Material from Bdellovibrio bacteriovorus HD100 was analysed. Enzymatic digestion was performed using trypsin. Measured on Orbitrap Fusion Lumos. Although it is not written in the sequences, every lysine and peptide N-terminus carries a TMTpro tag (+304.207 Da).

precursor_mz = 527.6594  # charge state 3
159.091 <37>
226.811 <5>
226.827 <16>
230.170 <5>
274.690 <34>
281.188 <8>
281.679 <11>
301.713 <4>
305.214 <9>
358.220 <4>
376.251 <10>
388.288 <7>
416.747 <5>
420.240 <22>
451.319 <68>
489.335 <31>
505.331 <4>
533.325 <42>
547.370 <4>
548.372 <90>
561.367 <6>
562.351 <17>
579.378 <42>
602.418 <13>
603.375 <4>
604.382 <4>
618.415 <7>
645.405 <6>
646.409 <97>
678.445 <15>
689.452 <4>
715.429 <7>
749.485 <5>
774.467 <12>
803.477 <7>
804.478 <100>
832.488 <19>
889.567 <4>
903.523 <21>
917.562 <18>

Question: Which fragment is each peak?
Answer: immonium W 159.09, y2-NH3^2 281.68, intact tag 305.21, b1 420.24, y1 451.32, a2 505.33, b2 533.33, y2-H2O 561.37, y2-NH3 562.35, y2 579.38, a3 618.42, b3 646.41, y3 678.45, y4 749.49, b4 832.49, b5 903.52

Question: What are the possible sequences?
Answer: {"DILWAVQK": "secure"}